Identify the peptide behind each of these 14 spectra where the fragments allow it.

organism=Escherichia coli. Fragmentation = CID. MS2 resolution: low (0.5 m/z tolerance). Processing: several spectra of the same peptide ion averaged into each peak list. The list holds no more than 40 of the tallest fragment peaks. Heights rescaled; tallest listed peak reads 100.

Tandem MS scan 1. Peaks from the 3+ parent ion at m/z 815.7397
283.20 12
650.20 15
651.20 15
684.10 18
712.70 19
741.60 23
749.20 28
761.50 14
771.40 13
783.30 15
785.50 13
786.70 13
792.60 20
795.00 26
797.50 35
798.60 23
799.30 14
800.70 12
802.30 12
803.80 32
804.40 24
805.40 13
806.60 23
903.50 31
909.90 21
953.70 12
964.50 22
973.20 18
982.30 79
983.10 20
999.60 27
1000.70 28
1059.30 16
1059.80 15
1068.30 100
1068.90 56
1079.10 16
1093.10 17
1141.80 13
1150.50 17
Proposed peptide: YFGDGTGVGLRKDDAELTAAFNK, 0.90
Modified residues: none
Matched peaks: a_2 283.20 | b_13^2 684.10 | y_21^3 712.70 | b_14^2 741.60 | b_8 797.50 | b_8 13C 798.60 | y_18^2 953.70 | y_9 964.50 | y_19-H2O^2 973.20 | y_19^2 982.30 | y_21^2 1068.30 | b_21^2 1093.10 | y_22^2 1141.80 | b_22^2 1150.50

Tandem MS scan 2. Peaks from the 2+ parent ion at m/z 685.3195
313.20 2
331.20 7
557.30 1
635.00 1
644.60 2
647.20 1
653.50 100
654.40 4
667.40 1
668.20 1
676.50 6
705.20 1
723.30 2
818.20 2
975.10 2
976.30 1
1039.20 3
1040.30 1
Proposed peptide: WM[Oxidation]IAEGYGDRR, 0.60
Matched peaks: y_2 331.20 | b_5 647.20 | prec-H2O^2 676.50 | y_6 723.30 | b_9 1039.20 | b_9 13C 1040.30

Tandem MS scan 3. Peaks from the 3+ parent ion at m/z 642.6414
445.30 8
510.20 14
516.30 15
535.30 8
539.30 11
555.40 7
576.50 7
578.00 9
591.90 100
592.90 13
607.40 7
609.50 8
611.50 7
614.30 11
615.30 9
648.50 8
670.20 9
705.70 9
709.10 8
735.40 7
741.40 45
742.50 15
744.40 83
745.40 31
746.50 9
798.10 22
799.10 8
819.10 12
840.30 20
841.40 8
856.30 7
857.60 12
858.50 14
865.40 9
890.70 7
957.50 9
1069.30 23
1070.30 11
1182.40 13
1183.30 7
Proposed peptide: YGM[Oxidation]AAC[Carbamidomethyl]AVDNLIDALQGK, 0.90
Modified residues: oxidation on M3 and carbamidomethylation on C6
Matched peaks: y_4 445.30 | b_5 510.20 | y_5 516.30 | b_11^2 591.90 | y_6-NH3 614.30 | b_12^2 648.50 | b_6 670.20 | b_13^2 705.70 | y_13^2 709.10 | y_14-H2O^2 735.40 | b_14^2 741.40 | y_7 744.40 | y_7 13C 745.40 | b_15^2 798.10 | b_8 840.30 | b_8 13C 841.40 | y_8 857.60 | b_10 1069.30 | b_10 13C 1070.30 | b_11 1182.40 | b_11 13C 1183.30

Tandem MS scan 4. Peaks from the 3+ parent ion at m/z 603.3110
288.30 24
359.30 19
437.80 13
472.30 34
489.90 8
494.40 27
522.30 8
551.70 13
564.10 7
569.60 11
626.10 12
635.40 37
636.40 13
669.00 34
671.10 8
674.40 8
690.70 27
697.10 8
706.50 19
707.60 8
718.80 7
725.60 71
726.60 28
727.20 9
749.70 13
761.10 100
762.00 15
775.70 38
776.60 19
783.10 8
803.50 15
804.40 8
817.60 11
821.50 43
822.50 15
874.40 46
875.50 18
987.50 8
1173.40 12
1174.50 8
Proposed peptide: YTKELADAKAENDALR, 0.99
Modified residues: none
Matched peaks: y_2 288.30 | y_3 359.30 | b_8-H2O^2 437.80 | y_9^2 494.40 | b_4 522.30 | y_10^2 551.70 | b_5 635.40 | b_5 13C 636.40 | b_6 706.50 | b_6 13C 707.60 | b_13^2 725.60 | b_14^2 761.10 | b_7-H2O 803.50 | b_15^2 817.60 | b_7 821.50 | b_7 13C 822.50 | y_9 987.50

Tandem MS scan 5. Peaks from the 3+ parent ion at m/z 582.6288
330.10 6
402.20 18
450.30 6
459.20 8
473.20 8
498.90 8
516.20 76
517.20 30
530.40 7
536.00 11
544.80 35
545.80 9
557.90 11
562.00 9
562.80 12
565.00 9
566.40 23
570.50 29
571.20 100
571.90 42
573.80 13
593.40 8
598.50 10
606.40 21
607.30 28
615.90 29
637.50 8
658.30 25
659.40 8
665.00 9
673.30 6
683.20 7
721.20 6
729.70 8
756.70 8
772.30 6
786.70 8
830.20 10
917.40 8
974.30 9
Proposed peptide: YATHPIFSGNAANNLR, 0.99
Modified residues: none
Matched peaks: y_6^2 330.10 | y_3 402.20 | b_8^2 or y_9^2 459.20 | b_4 473.20 | y_4 516.20 | y_4 13C 517.20 | b_10^2 544.80 | b_11-H2O^2 571.20 | b_12^2 615.90 | y_12^2 637.50 | y_6 658.30 | y_6 13C 659.40 | b_13^2 673.30 | b_6 683.20 | b_14^2 729.70 | y_14^2 756.70 | y_7 772.30 | b_8 917.40 | b_9 974.30

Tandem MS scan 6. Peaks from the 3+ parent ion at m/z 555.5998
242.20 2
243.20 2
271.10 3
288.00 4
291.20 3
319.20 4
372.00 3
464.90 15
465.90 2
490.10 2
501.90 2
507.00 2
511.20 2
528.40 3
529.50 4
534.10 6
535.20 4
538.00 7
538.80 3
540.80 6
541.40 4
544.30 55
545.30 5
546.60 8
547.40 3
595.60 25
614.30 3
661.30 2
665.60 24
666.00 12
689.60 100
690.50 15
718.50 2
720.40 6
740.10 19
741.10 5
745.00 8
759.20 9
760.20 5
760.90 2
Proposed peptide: WTGMNFGEKPQQGGK, 0.99
Modified residues: none
Matched peaks: y_3-H2O 243.20 | b_2 288.00 | y_9^2 464.90 | y_11^2 595.60 | y_6 614.30 | y_13^2 689.60 | y_14^2 740.10

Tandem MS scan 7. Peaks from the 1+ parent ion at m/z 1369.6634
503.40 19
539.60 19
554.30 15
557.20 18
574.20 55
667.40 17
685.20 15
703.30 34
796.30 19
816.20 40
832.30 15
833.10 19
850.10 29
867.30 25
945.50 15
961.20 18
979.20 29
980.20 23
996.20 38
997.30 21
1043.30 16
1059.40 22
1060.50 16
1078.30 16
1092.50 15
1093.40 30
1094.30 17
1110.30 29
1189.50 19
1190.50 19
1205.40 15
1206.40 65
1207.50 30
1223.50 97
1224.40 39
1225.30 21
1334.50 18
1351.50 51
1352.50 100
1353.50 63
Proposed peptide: YFNELEAENIK, 0.99
Modified residues: none
Matched peaks: b_4 554.30 | y_5-NH3 557.20 | y_5 574.20 | y_6-H2O 685.20 | y_6 703.30 | b_6 796.30 | y_7 816.20 | b_7 867.30 | y_8 945.50 | b_8 996.20 | b_8 13C 997.30 | y_9 1059.40 | y_9 13C 1060.50 | b_9-H2O 1092.50 | b_9 1110.30 | y_10-NH3 1189.50 | b_10-H2O 1205.40 | y_10 1206.40 | y_10 13C 1207.50 | b_10 1223.50 | b_10 13C 1224.40 | prec-H2O 1351.50 | prec-NH3 1352.50

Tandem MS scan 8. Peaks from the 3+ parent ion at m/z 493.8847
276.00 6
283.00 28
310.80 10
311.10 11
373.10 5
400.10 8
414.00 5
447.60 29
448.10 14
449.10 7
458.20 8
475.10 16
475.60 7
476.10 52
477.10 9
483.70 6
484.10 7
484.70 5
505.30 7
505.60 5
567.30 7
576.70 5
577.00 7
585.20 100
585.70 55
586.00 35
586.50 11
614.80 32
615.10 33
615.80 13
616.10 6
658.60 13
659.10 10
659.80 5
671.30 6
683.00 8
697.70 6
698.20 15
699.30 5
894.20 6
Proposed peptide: YFC[Carbamidomethyl]DPVMGHPEK, 0.99
Modified residues: carbamidomethylation on C3
Matched peaks: y_2 276.00 | a_2 283.00 | b_2 311.10 | y_3 373.10 | y_8^2 447.60 | y_9^2 505.30 | y_5 567.30 | y_10^2 585.20 | y_11^2 659.10 | b_5 683.00 | y_6 698.20 | y_6 13C 699.30 | y_8 894.20

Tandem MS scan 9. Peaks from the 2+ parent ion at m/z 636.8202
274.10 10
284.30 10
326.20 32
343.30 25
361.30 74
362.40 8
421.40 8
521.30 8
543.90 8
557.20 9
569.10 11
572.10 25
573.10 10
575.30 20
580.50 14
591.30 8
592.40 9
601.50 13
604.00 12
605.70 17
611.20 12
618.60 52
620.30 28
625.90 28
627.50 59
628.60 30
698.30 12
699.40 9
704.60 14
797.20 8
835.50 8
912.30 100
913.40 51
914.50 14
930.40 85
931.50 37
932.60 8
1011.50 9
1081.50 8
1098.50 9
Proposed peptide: WRPEEVDVSR, 0.99
Modified residues: none
Matched peaks: b_2-NH3 326.20 | b_2 343.30 | y_3 361.30 | y_3 13C 362.40 | y_9^2 543.90 | y_5-H2O 557.20 | b_4 569.10 | y_5 575.30 | prec-H2O^2 627.50 | b_5 698.30 | b_6 797.20 | b_7 912.30 | b_7 13C 913.40 | y_8 930.40 | y_8 13C 931.50 | b_8 1011.50 | b_9-NH3 1081.50 | b_9 1098.50

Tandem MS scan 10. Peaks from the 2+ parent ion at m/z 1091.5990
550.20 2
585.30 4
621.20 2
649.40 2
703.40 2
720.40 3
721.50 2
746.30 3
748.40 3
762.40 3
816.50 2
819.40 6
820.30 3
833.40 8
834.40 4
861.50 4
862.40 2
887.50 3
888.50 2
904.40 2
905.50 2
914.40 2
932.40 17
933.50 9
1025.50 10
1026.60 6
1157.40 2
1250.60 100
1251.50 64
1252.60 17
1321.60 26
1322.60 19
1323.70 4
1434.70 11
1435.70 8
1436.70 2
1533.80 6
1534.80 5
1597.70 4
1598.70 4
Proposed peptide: WYEAVVLAPQPETLPLTVR, 0.90
Modified residues: none
Matched peaks: b_4 550.20 | y_5 585.30 | a_5 621.20 | b_5 649.40 | a_6 720.40 | b_6 748.40 | a_7 833.40 | b_7 861.50 | b_7 13C 862.40 | a_8 904.40 | b_8-H2O 914.40 | b_8 932.40 | b_8 13C 933.50 | y_9 1025.50 | y_9 13C 1026.60 | y_11 1250.60 | y_11 13C 1251.50 | y_12 1321.60 | y_12 13C 1322.60 | y_13 1434.70 | y_13 13C 1435.70 | y_14 1533.80 | y_14 13C 1534.80 | b_14 1597.70 | b_14 13C 1598.70

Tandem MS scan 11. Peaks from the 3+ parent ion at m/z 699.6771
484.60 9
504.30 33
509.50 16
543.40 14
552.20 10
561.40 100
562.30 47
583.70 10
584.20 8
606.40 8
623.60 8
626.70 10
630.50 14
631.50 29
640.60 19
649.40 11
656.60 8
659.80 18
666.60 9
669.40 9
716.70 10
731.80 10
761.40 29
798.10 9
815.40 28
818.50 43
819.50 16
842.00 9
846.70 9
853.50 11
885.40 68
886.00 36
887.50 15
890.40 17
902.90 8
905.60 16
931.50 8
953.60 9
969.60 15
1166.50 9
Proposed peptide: YM[Oxidation]PGSLGELDSLGLSGSEIR, 0.90
Modified residues: oxidation on M2
Matched peaks: y_4 504.30 | b_5 552.20 | y_5 561.40 | y_5 13C 562.30 | b_11^2 583.70 | b_12-H2O^2 631.50 | b_12^2 640.60 | b_13-H2O^2 659.80 | y_7 761.40 | y_8 818.50 | y_8 13C 819.50 | b_18^2 905.60 | y_9 931.50 | b_11 1166.50

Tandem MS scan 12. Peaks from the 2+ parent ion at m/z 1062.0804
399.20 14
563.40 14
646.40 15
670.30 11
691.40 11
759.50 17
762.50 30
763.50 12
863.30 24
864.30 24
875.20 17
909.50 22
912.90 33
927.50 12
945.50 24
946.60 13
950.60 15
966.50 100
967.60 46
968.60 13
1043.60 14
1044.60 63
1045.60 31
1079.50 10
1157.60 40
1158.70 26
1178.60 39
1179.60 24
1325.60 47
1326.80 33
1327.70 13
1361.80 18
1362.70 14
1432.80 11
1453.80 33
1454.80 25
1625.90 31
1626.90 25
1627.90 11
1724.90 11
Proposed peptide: WLVVGDKFVLGFAQSTVEK, 0.99
Modified residues: none
Matched peaks: b_3 399.20 | y_5 563.40 | b_6 670.30 | y_6 691.40 | y_7 762.50 | y_7 13C 763.50 | y_16^2 863.30 | b_16^2 875.20 | y_8 909.50 | y_17^2 912.90 | b_8-H2O 927.50 | b_8 945.50 | b_8 13C 946.60 | y_9 966.50 | y_9 13C 967.60 | b_9 1044.60 | b_9 13C 1045.60 | y_10 1079.50 | b_10 1157.60 | b_10 13C 1158.70 | y_11 1178.60 | y_11 13C 1179.60 | y_12 1325.60 | b_12 1361.80 | b_12 13C 1362.70 | b_13 1432.80 | y_13 1453.80 | y_13 13C 1454.80 | y_15 1625.90 | y_15 13C 1626.90 | y_16 1724.90

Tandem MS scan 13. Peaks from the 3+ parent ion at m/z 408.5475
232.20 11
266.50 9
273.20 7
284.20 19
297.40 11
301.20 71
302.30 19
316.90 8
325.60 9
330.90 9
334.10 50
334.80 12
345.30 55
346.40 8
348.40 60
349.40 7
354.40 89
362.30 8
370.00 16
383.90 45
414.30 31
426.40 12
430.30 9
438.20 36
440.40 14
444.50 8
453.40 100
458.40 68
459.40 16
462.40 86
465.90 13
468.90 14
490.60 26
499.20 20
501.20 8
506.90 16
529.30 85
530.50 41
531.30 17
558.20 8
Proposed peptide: YHEAGHAIIGR, 0.99
Modified residues: none
Matched peaks: y_2 232.20 | a_2 273.20 | b_2 301.20 | y_6^2 334.10 | y_3 345.30 | b_6^2 348.40 | y_10^3 354.40 | y_7^2 362.30 | b_7^2 383.90 | b_3 430.30 | b_8^2 or y_4-H2O 440.40 | y_4 458.40 | y_4 13C 459.40 | y_9^2 462.40 | b_4 501.20 | y_5 529.30 | b_5 558.20

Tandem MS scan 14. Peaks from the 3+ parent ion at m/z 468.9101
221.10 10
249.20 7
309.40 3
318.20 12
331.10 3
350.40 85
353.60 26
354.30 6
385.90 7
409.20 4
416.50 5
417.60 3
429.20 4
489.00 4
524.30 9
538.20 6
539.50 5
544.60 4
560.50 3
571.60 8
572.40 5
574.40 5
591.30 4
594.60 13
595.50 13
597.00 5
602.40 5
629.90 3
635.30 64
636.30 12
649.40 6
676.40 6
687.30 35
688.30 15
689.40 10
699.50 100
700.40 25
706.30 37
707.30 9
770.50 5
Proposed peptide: YVDEQAPWVVAK, 0.90
Modified residues: none
Matched peaks: b_5^2 318.20 | y_6^2 350.40 | b_6^2 353.60 | y_7^2 385.90 | b_10^2 594.60 | y_5 602.40 | b_11^2 629.90 | b_5 635.30 | b_5 13C 636.30 | y_6 699.50 | y_6 13C 700.40 | b_6 706.30 | b_6 13C 707.30 | y_7 770.50